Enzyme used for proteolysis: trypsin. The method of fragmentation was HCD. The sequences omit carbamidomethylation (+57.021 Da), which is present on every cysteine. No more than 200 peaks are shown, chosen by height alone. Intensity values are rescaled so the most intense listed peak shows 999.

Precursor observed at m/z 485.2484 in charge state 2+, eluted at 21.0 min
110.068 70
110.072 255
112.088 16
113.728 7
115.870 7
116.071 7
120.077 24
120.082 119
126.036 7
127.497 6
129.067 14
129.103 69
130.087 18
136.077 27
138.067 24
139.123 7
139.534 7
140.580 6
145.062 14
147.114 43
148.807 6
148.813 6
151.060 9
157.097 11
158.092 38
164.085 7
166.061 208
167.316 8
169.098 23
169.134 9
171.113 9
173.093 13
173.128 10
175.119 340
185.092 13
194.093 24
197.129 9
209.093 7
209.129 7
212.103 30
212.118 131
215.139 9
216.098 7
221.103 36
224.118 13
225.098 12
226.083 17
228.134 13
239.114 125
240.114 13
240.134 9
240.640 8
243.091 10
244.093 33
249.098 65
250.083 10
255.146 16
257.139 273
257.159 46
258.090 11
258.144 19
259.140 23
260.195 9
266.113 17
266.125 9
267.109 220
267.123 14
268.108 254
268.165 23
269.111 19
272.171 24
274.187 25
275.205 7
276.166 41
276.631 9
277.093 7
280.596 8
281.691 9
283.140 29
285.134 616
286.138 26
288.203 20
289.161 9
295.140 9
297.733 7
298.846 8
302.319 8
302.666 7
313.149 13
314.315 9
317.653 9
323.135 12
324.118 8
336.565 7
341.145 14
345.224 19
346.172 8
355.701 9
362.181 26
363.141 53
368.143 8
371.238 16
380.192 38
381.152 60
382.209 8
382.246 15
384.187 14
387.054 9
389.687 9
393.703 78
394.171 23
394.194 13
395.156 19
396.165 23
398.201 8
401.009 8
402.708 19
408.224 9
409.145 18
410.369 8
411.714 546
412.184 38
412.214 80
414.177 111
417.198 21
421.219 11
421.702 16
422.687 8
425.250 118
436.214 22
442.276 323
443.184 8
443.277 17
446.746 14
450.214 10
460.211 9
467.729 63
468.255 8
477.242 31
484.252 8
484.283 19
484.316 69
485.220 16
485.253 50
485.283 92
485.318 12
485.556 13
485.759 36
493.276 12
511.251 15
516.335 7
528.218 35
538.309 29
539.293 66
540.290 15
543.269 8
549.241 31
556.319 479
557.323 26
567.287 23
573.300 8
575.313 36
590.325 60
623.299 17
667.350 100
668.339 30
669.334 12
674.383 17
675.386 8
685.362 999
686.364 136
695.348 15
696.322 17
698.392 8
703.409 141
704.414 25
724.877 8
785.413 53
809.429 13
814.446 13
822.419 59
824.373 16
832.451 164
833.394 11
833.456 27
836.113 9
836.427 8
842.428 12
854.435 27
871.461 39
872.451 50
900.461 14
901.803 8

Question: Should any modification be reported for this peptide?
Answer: No, there is none to report.

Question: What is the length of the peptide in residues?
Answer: The peptide has 8 residues.

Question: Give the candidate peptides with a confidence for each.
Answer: FHENPAVR
Est. probability: 99%
Alternative assignments: -

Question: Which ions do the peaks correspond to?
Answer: 685.362 y(6), 285.134 b(2), 411.714 y(7)²⁺, 556.319 y(5), 175.119 y(1), 442.276 y(4), 257.139 a(2), 110.072 immonium H, 267.109 internal HE, 686.364 y(6) M+1, 239.114 internal HE-CO, 120.082 immonium F, 425.250 y(4)-NH3, 414.177 b(3), 667.350 y(6)-H2O, 412.214 y(7)²⁺ M+1, 539.293 y(5)-NH3, 249.098 internal HE-H2O, 381.152 internal HEN, 822.419 y(7), 363.141 internal HEN-H2O, 257.159 y(2)-NH3, 158.092 y(1)-NH3, 412.184 internal ENPA, 528.218 b(4), 244.093 internal EN, 668.339 y(6)-NH3, 212.103 internal NP, 283.140 internal NPA, 557.323 y(5) M+1, 286.138 b(2) M+1, 274.187 y(2), 396.165 b(3)-H2O, 268.165 internal PAV, 169.098 internal PA, 258.144 a(2) M+1, 345.224 y(3), 402.708 y(7)-H2O²⁺, 443.277 y(4) M+1, 226.083 internal EN-H2O, 112.088 immonium R-NH3, 341.145 internal ENP, 267.123 b(2)-H2O, 323.135 internal ENP-H2O, 171.113 internal AV, 382.209 internal NPAV, 216.098 internal EN-CO

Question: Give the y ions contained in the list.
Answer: y1, y2, y3, y4, y5, y6 and y7.

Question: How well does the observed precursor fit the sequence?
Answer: By calculation the m/z is 485.2487, which means an error of -0.6 ppm.

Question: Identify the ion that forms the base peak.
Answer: For m/z 685.362, the assignment is y(6): the last 6 residues (ENPAVR), charge 1+.

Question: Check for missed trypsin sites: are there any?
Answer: Missed cleavages: none.